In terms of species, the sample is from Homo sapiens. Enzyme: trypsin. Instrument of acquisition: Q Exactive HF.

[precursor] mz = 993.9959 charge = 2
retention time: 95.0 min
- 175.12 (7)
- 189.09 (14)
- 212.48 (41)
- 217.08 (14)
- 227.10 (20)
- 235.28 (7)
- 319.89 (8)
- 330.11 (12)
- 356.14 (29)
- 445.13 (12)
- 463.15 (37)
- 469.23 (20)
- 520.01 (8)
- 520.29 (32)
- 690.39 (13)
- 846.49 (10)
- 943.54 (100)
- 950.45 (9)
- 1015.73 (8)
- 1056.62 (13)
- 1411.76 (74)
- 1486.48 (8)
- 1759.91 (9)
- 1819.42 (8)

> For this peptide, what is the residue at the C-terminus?
Arginine (R).

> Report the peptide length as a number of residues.
17 residues.

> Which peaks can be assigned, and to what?
* 175.12 = y_1 +R
* 520.29 = y_4 +PFT
* 690.39 = y_5 +K[Acetyl]
* 846.49 = y_7 +GV
* 943.54 = y_8 +P
* 1056.62 = y_9 +L
* 1411.76 = y_12 +PEE
* 217.08 = b_2 +DT
* 463.15 = b_4 +MD
* 330.11 = b_3-H2O
* 445.13 = b_4-H2O
* 189.09 = a_2
* 227.10 = PE internal
* 356.14 = PEE internal

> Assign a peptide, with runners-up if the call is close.
DTMDLPEELPGVK[Acetyl]PFTR
Confidence: high, 99%

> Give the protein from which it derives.
Methylmalonyl-CoA mutase, mitochondrial (MMUT, P22033), residues 77 to 93.

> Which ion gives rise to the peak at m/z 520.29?
Peak at m/z 520.29, assigned y_4: the last 4 residues (PFTR), charge 1+.

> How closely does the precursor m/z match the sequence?
Expected m/z 993.9957; deviation +0.2 ppm.

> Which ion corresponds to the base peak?
The peak at m/z 943.54 is the ion y_8, which here means the last 8 residues (PGVKPFTR), charge 1+.